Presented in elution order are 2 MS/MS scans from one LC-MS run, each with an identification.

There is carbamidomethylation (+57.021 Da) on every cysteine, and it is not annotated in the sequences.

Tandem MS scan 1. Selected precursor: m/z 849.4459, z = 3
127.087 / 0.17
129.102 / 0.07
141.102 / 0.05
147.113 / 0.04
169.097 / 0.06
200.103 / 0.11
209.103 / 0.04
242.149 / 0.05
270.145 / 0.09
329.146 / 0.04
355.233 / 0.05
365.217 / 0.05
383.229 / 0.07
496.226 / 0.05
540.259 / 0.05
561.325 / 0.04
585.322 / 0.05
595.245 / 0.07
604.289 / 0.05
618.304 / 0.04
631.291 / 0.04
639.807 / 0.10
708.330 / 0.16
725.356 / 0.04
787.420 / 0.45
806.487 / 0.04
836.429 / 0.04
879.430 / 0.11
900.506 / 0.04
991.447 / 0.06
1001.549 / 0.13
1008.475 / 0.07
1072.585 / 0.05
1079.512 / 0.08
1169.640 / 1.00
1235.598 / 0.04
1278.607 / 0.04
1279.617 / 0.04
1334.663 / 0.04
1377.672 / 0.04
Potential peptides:
  AHEEQLK[+43.0058]EAQAVPATLPELEATK 95%
Organism: Homo sapiens
Annotation:
127.087 / 0.17 (?)
129.102 / 0.07 (y1-H2O)
141.102 / 0.05 (int(PA-CO))
147.113 / 0.04 (y1)
169.097 / 0.06 (int(PA))
200.103 / 0.11 (int(AQ))
209.103 / 0.04 (b2)
242.149 / 0.05 (int(QL))
270.145 / 0.09 (int(PAT))
329.146 / 0.04 (int(EAQ))
355.233 / 0.05 (?)
365.217 / 0.05 (?)
383.229 / 0.07 (int(PATL))
496.226 / 0.05 (b8-NH3^2+)
540.259 / 0.05 (b9^2+)
561.325 / 0.04 (y5)
585.322 / 0.05 (y11^2+)
595.245 / 0.07 (b5)
604.289 / 0.05 (b10^2+)
618.304 / 0.04 (?)
631.291 / 0.04 (b11-NH3^2+)
639.807 / 0.10 (b11^2+)
708.330 / 0.16 (b6)
725.356 / 0.04 (?)
787.420 / 0.45 (y7)
806.487 / 0.04 (?)
836.429 / 0.04 (?)
879.430 / 0.11 (b7)
900.506 / 0.04 (y8)
991.447 / 0.06 (b8-NH3)
1001.549 / 0.13 (y9)
1008.475 / 0.07 (b8)
1072.585 / 0.05 (y10)
1079.512 / 0.08 (b9)
1169.640 / 1.00 (y11)
1235.598 / 0.04 (?)
1278.607 / 0.04 (b11)
1279.617 / 0.04 (b11 isotope)
1334.663 / 0.04 (?)
1377.672 / 0.04 (b12)

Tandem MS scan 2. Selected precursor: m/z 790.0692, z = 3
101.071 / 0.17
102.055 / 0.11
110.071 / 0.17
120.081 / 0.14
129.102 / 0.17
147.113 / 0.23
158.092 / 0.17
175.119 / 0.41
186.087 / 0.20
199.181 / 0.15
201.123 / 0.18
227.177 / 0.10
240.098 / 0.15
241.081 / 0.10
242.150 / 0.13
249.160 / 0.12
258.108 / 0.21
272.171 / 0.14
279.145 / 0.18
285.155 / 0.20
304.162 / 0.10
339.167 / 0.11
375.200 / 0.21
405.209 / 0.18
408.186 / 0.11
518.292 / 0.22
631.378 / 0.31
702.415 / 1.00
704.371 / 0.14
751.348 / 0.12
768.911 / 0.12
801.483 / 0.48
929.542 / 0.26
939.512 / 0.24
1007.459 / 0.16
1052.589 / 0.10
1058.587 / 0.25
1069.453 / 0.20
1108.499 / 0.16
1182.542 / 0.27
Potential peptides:
  NAVLEHM[+15.9949]EELQEQVALLTER 99%
Organism: Homo sapiens
Annotation:
101.071 / 0.17 (imm(Q))
102.055 / 0.11 (imm(E))
110.071 / 0.17 (imm(H))
120.081 / 0.14 (?)
129.102 / 0.17 (?)
147.113 / 0.23 (?)
158.092 / 0.17 (a2)
175.119 / 0.41 (y1)
186.087 / 0.20 (b2)
199.181 / 0.15 (int(LL-CO))
201.123 / 0.18 (?)
227.177 / 0.10 (int(LL))
240.098 / 0.15 (int(QE-H2O))
241.081 / 0.10 (?)
242.150 / 0.13 (int(LQ))
249.160 / 0.12 (?)
258.108 / 0.21 (int(QE))
272.171 / 0.14 (?)
279.145 / 0.18 (?)
285.155 / 0.20 (b3)
304.162 / 0.10 (y2)
339.167 / 0.11 (?)
375.200 / 0.21 (?)
405.209 / 0.18 (y3)
408.186 / 0.11 (?)
518.292 / 0.22 (y4)
631.378 / 0.31 (y5)
702.415 / 1.00 (y6)
704.371 / 0.14 (?)
751.348 / 0.12 (?)
768.911 / 0.12 (?)
801.483 / 0.48 (y7)
929.542 / 0.26 (y8)
939.512 / 0.24 (?)
1007.459 / 0.16 (?)
1052.589 / 0.10 (?)
1058.587 / 0.25 (y9)
1069.453 / 0.20 (b9)
1108.499 / 0.16 (?)
1182.542 / 0.27 (b10)

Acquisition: The sample was taken from Homo sapiens. The sample: clinical group: histologically normal; time: adult; material: CD4+ T cells; extract: SDS-PAGE gel protein fractionation; method: gel fractionation, LTQ Orbitrap Velos; fraction: 37. Peptides were generated by digestion with trypsin. The fragmentation method was HCD.